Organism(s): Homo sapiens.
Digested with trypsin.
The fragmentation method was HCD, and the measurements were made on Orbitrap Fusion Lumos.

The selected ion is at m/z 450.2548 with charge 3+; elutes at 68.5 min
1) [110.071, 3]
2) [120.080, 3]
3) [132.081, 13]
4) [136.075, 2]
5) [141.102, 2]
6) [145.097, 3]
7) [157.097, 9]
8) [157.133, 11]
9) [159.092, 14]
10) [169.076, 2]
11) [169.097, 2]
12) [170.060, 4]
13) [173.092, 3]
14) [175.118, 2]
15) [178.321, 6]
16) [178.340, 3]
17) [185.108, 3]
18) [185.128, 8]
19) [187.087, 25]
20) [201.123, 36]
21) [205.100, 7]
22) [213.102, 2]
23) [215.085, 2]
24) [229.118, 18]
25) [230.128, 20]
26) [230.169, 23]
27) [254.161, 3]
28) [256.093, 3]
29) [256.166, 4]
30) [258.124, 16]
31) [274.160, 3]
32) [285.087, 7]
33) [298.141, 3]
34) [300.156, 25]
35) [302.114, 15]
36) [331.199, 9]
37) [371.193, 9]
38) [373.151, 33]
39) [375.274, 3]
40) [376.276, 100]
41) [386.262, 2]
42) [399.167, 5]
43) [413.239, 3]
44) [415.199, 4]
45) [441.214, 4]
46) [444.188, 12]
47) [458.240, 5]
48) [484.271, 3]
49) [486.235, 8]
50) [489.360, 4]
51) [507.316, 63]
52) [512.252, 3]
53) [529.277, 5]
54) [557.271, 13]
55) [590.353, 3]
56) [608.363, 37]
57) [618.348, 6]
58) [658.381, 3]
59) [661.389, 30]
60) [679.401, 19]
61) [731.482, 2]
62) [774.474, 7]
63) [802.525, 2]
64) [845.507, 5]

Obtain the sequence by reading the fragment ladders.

The precursor m/z of 450.2548 at charge 3+ translates to a neutral mass of 1347.743 Da.

The y-ion series, read from the C-terminus, with a start of 19.018 (water plus a proton):
y1 376.276: +357.258 = K(+229.16)
y2 507.316: +131.040 = M
y3 608.363: +101.047 = T
y4 679.401: +71.038 = A
From the final y ion to the full peptide (MH+): 669.35 = a stretch of undetermined residues

b series from the N-terminal end, starting value H+ (1.007):
b2 258.124: +257.117 = perhaps A + W, or E + Q (order unknown)
b3 373.151: +115.027 = D
b4 486.235: +113.084 = L/I
b5 557.271: +71.036 = A

b 557.271 plus y 679.401 differs from the neutral mass plus two protons by 113.09 = L/I

From these steps alone: <gap 257.117>DLALATMK(tmt). L is written for L/I.

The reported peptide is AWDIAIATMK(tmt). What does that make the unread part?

257.117: AW, 257.116 by calculation
The peptide's calculated mass is 1347.742 Da.

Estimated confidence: almost certain
Fragment annotation:
145.097	internal AT-CO
157.133	internal IA-CO
159.092	Imm-W
173.092	internal AT
185.128	internal IA
201.123	internal DI-CO
229.118	internal DI
230.128	a2
230.169	intact tag
254.161	y2(2+)
256.166	internal AIA
258.124	b2
300.156	internal DIA
302.114	internal WD
331.199	y4-H2O(2+)
373.151	b3
376.276	y1
413.239	internal DIAI
415.199	internal WDI
458.240	a4
486.235	b4
507.316	y2
529.277	a5
557.271	b5
590.353	y3-H2O
608.363	y3
661.389	y4-H2O
679.401	y4
774.474	y5-H2O
845.507	y6-H2O